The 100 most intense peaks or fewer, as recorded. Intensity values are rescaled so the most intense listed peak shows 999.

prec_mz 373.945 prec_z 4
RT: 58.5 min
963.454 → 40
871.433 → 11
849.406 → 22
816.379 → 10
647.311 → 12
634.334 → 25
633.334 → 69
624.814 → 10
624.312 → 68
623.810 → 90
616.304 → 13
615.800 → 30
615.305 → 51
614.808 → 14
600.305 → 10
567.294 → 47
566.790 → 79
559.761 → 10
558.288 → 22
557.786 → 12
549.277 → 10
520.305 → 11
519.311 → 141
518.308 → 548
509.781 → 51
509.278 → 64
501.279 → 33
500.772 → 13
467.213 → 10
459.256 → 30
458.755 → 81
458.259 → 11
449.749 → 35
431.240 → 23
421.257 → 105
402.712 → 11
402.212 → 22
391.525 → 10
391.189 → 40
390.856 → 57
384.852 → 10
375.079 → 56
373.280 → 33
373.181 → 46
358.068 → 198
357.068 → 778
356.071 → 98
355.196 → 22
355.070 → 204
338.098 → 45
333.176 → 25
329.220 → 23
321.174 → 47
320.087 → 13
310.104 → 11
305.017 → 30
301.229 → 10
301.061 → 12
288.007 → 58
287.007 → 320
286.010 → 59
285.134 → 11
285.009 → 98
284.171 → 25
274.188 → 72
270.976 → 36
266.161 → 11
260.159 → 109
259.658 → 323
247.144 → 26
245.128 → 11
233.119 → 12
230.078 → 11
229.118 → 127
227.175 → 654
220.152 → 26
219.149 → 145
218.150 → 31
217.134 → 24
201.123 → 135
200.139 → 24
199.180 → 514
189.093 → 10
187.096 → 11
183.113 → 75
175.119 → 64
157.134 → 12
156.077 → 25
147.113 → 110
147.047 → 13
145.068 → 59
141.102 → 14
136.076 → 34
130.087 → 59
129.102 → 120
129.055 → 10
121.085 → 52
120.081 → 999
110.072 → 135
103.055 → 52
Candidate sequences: {"FVNDTLRSEFHK": 0.99}
Molecular formula: C67H101N19O20
Monoisotopic mass: 1491.7470 Da
From protein: Spliceosome-associated protein CWC15 homolog (CWC15, Q9P013)
Measured neutral mass: 1491.751 Da
Residues whose order the peaks leave open: F1-V2, S8-E9
Annotation: 110.07 = immonium H | 120.08 = immonium F | 121.09 = immonium F+i | 129.10 = y1-H2O | 130.09 = y1-NH3 | 147.11 = y1 | 219.15 = a2 | 220.15 = a2+i | 247.14 = b2 | 266.16 = y2-H2O | 284.17 = y2 | 373.18 = RSE internal | 402.21 = y6^2 | 402.71 = y6^2+i | 431.24 = y3 | 449.75 = y7-H2O^2 | 458.76 = y7^2 | 459.26 = y7^2+i | 509.28 = y8^2 | 509.78 = y8^2+i | 557.79 = y9-H2O^2 | 566.79 = y9^2 | 567.29 = y9^2+i | 614.81 = y10-H2O^2 | 623.81 = y10^2 | 624.31 = y10^2+i | 624.81 = y10^2+2i | 647.31 = y5

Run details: The sample originates from Homo sapiens. Sample details: strain: HEK293T; material: cells. Proteins were proteolysed with trypsin. Ion dissociation was performed by HCD.